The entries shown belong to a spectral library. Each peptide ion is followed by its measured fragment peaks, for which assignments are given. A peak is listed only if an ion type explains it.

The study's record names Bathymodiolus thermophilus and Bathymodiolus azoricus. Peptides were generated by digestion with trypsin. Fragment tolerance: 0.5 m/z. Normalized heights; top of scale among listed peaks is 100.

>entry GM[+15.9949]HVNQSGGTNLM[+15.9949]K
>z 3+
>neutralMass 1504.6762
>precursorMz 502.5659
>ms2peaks
(368.8, 30) <y7^2>; (385.9, 42) <b7^2>; (414.5, 17) <b8^2>; (484.6, 100) <b10-H2O^2>; (521.3, 13) <y4>
(555.4, 8) <b5>; (679.6, 13) <y6>; (736.5, 64) <y7>; (737.5, 14) <y7 iso1>; (823.6, 20) <y8>
Probability correct: 99%

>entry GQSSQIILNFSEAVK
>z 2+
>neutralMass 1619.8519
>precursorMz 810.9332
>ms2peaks
(446.4, 14) <y4>; (533.4, 24) <y5>; (534.4, 10) <y5 iso1>; (583.2, 26) <b6-H2O>; (601.3, 17) <b6>
(680.3, 13) <y6>; (714.4, 26) <b7>; (715.4, 12) <b7 iso1>; (794.5, 100) <y7>; (795.5, 17) <y7 iso1>
(801.8, 25) <precursor-H2O^2>; (827.5, 16) <b8>; (907.5, 87) <y8>; (908.6, 48) <y8 iso1>; (1020.4, 96) <y9>
(1021.5, 26) <y9 iso1>; (1088.4, 14) <b10>; (1133.6, 39) <y10>; (1134.6, 33) <y10 iso1>; (1175.5, 23) <b11>
(1176.5, 14) <b11 iso1>; (1261.7, 15) <y11>; (1435.8, 13) <y13>; (1474.8, 36) <b14>
Probability correct: 99%

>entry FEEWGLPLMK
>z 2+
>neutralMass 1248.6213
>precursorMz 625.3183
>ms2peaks
(249.3, 14) <a2>; (277.2, 40) <b2>; (406.3, 29) <b3>; (488.3, 100) <y4>; (489.4, 16) <y4 iso1>
(592.3, 26) <b4>; (601.3, 11) <y5>; (616.7, 50) <precursor-H2O^2>; (658.5, 53) <y6>; (659.6, 17) <y6 iso1>
(734.4, 7) <a6>; (762.5, 52) <b6>; (763.5, 20) <b6 iso1>; (844.6, 41) <y7>; (973.5, 64) <y8>
(974.5, 33) <y8 iso1>; (1103.5, 13) <b9>
Probability correct: 99%